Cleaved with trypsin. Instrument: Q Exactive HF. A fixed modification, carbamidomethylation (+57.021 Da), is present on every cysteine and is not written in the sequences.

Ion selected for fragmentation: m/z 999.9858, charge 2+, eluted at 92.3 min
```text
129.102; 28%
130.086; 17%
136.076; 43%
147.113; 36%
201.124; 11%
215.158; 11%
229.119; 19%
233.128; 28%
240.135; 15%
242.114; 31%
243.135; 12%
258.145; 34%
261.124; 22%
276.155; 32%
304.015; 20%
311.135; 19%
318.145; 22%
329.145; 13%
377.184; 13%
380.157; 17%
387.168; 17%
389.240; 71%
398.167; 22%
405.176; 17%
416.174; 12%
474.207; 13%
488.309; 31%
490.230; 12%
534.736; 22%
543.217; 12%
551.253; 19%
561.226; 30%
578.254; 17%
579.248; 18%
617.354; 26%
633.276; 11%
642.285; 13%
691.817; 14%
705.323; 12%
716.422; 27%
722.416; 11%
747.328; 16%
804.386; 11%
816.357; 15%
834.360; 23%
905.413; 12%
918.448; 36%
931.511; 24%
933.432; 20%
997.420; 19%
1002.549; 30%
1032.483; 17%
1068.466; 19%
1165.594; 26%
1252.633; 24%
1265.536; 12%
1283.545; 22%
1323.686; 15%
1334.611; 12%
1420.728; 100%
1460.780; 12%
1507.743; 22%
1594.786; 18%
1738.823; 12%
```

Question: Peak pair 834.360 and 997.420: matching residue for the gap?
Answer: The two peaks differ by 163.060; this matches tyrosine (Y), residue mass 163.063.

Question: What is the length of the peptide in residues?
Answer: It contains 19 residues.

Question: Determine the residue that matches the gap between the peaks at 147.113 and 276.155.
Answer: Gap: 129.042 | Match: glutamate (E) | Residue mass: 129.043

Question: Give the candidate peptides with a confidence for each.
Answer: YPGSSSPASYASQVEVLEK, 99%

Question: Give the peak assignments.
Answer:
  1420.728 y13
  389.240 y3
  136.076 immonium Y
  147.113 y1
  918.448 y18^2+
  258.145 y2-18
  276.155 y2
  488.309 y4
  242.114 PGS internal
  561.226 b6-18
  1002.549 y9
  129.102 y1-18
  233.128 a2
  716.422 y6
  617.354 y5
  1165.594 y10
  931.511 y8
  1252.633 y11
  834.360 b9
  1507.743 y14
  261.124 b2
  1283.545 b13
  318.145 b3
  229.119 VE internal
  997.420 b10
  1068.466 b11
  1594.786 y15
  579.248 b6
  405.176 b4
  387.168 b4-18
  130.086 y1-17
  747.328 b8
  816.357 b9-18
  1323.686 y12
  377.184 a4
  329.145 PGSS internal
  474.207 b5-18
  416.174 PGSSS internal
  1738.823 y17
  1265.536 b13-18
  243.135 LE internal
  490.230 PASYA internal
  201.124 VE-28 internal

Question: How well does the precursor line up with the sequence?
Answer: Expected m/z 999.9864; deviation -0.6 ppm.

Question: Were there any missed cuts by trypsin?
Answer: It has none.